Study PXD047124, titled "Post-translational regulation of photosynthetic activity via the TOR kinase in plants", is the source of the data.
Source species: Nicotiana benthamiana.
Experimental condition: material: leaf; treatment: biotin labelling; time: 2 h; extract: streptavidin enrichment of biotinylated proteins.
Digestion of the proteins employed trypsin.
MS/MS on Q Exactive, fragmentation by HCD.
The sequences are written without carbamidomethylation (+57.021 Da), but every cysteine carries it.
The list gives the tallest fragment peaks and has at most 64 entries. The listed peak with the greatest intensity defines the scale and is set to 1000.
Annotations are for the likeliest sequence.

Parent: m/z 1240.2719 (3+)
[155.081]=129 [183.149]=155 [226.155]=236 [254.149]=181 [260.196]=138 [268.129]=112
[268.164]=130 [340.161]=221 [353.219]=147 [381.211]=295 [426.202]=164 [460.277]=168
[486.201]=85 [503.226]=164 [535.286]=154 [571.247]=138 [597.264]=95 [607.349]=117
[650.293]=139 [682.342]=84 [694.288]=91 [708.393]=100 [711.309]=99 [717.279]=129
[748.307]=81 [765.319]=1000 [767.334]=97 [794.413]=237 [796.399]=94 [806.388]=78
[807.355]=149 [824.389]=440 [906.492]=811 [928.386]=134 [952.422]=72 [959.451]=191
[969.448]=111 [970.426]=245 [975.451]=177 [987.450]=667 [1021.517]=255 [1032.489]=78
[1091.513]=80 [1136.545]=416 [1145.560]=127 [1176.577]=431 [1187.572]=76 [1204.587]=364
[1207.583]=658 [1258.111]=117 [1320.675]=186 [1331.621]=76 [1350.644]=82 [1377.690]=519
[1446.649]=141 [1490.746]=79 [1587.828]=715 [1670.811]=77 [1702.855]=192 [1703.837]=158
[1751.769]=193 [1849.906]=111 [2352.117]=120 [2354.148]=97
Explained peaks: 155.081 -> int(PG); 254.149 -> int(PGV); 260.196 -> y2; 268.129 -> b3; 268.164 -> int(GLP); 340.161 -> int(PGGQ); 353.219 -> a4; 381.211 -> b4; 460.277 -> y4; 503.226 -> int(PGGQY); 535.286 -> b6; 607.349 -> y5; 650.293 -> int(PGGQYF); 708.393 -> y6; 794.413 -> y15++; 906.492 -> y8; 959.451 -> b11-H2O; 1021.517 -> y9; 1091.513 -> b12; 1136.545 -> y10; 1176.577 -> y22++; 1187.572 -> b13-NH3; 1204.587 -> b13; 1207.583 -> y11; 1258.111 -> y23++; 1320.675 -> y12; 1350.644 -> b14-NH3; 1377.690 -> y13; 1587.828 -> y15; 1702.855 -> y16; 1849.906 -> y17; 2352.117 -> y22
Match: IN(-17.03)GLPGVGDGNNLYPGGQYFDPLGLADDPTTFAELK
Probability correct: 70%
Neutral mass: 3717.794 Da